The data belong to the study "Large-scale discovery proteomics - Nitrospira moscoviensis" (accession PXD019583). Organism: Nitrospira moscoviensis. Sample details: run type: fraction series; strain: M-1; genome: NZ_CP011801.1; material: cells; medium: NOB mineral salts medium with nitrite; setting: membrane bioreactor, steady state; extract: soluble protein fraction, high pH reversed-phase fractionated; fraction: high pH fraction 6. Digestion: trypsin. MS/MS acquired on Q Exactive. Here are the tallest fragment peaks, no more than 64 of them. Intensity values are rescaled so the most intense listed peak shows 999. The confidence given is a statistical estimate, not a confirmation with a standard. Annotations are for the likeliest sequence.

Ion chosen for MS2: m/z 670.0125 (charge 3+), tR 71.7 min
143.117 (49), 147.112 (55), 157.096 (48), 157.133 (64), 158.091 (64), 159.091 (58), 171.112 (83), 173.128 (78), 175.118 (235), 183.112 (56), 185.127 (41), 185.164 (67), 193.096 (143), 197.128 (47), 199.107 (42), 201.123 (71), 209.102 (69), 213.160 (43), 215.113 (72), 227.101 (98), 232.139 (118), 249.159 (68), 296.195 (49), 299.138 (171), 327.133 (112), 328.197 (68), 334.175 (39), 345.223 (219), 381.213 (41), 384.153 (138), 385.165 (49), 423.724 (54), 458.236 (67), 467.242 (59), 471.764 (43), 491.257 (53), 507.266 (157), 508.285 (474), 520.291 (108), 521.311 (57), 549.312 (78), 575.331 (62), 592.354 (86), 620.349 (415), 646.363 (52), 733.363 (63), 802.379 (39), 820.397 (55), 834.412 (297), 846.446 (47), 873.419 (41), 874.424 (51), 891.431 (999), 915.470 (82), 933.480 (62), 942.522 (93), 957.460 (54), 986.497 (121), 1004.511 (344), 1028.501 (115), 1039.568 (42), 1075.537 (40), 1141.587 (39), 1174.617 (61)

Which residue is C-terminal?
Residue: arginine (R).

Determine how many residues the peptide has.
Residues: 18.

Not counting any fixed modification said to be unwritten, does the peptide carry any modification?
No, there is none to report.

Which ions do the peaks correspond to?
175.12 y1 | 232.14 y2 | 345.22 y3 | 508.29 y4 | 834.41 y6 | 891.43 y7 | 171.11 b2 | 549.31 b5 | 620.35 b6 | 846.45 b8 | 423.72 b8²⁺ | 933.48 b9 | 467.24 b9²⁺ | 1004.51 b10 | 1174.62 b12 | 158.09 y1-NH3 | 215.11 y2-NH3 | 328.20 y3-NH3 | 491.26 y4-NH3 | 915.47 b9-H2O | 458.24 b9-H2O²⁺ | 986.50 b10-H2O | 143.12 a2 | 592.35 a6 | 157.13 internal AL-CO | 185.13 internal AL | 199.11 internal PE-CO | 209.10 internal HA | 227.10 internal PE | 299.14 internal YY-CO | 327.13 internal YY | 334.18 internal LGY | 384.15 internal GYY

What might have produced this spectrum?
LGLQHAPESALGYYYLGR - 99%

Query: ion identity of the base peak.
The peak at m/z 891.431 is assigned to y7, which represents the last 7 residues (GYYYLGR), charge 1+.

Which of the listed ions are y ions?
y1, y2, y3, y4, y6 and y7.